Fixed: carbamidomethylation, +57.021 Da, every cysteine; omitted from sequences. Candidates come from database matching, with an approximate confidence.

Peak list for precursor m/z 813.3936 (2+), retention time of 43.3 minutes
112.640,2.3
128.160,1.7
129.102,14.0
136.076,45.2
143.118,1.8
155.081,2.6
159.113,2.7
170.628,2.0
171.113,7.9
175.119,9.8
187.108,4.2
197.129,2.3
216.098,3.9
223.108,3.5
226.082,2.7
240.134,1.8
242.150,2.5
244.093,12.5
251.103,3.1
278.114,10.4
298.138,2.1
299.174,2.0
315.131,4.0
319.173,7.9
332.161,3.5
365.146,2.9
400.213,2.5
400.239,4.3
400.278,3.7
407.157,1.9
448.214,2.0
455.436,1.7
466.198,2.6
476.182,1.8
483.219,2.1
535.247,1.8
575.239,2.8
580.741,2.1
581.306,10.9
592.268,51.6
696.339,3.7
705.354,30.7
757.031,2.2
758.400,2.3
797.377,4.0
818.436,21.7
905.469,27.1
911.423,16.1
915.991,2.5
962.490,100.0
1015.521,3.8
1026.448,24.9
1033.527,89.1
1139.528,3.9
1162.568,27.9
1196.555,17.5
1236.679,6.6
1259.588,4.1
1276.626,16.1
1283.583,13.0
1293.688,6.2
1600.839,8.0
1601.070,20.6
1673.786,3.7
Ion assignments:
- 175.119: y1
- 319.173: y3
- 448.214: y4
- 535.247: y5
- 592.268: y6
- 705.354: y7
- 818.436: y8
- 905.469: y9
- 962.490: y10
- 1033.527: y11
- 1162.568: y12
- 187.108: b2
- 1015.521: y11-H2O
- 1259.588: y13-NH3
- 332.161: b3-H2O
- 159.113: a2
- 143.118: int(IG-CO)
- 171.113: int(IG)
- 216.098: int(AGS)
- 223.108: int(SY-CO)
- 226.082: int(NE-H2O)
- 244.093: int(NE)
- 251.103: int(SY)
- 278.114: int(YN)
- 315.131: int(NEA)
- 365.146: int(SYN)
- 407.157: int(YNE)
- 136.076: Imm-Y
First choice: VSYNEAGSLIGSEGSR [almost certain, 99%]
PTMs: none; Molecular formula: C67H108N20O27; Precursor error: +2.1 ppm; Share of listed intensity explained: 69%; Backbone bonds with an ion: 12 of 15; Observed mass: 1624.773 Da

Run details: This one is from Schistosoma mansoni. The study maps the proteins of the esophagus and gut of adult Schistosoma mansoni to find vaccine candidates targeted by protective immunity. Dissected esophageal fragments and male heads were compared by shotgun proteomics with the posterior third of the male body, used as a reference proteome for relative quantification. Sample details: material: esophageal fragment; time: adult, 45 days after mouse infection. Digest: trypsin.